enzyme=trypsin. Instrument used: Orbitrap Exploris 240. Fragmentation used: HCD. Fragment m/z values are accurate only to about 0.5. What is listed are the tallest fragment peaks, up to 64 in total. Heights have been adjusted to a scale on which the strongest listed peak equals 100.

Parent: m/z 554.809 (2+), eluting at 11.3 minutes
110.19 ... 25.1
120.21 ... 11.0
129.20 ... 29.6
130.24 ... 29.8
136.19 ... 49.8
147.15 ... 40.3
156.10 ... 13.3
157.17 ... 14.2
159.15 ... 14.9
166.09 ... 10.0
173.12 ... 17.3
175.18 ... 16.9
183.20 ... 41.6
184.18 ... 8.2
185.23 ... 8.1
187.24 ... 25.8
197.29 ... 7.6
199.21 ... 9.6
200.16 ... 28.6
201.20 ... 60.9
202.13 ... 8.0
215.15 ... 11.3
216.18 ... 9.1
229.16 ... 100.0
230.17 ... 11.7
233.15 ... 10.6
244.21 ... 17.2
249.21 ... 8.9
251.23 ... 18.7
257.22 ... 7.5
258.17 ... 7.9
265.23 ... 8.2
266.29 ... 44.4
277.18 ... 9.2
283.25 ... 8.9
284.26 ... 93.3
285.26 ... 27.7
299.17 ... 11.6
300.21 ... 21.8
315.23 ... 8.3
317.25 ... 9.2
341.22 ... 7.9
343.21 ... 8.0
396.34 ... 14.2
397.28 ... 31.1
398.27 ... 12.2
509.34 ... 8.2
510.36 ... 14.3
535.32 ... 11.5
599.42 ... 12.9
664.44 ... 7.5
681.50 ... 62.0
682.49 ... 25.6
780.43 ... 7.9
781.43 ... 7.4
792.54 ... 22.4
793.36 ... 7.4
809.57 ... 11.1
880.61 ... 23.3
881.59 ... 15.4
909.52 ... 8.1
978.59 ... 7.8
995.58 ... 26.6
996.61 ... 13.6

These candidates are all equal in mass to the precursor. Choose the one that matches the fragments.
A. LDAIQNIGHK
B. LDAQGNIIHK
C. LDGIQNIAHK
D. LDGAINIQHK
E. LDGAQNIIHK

B, i.e. LDAQGNIIHK. b and y ions matched in the spectrum: 8 for A, 12 for B, 5 for C, 5 for D and 8 for E.

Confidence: 99%
Matched peaks:
* 229.16 = b2
* 284.26 = y2
* 681.50 = y6
* 201.20 = a2
* 266.29 = y2-H2O
* 147.15 = y1
* 397.28 = y3
* 129.20 = y1-H2O
* 995.58 = y9
* 682.49 = y6+i
* 110.19 = immonium H
* 880.61 = y8
* 300.21 = b3
* 881.59 = y8+i
* 510.36 = y4
* 996.61 = y9+i
* 599.42 = b6
* 809.57 = y7
* 341.22 = y6^2
* 978.59 = y9-NH3
* 664.44 = y6-NH3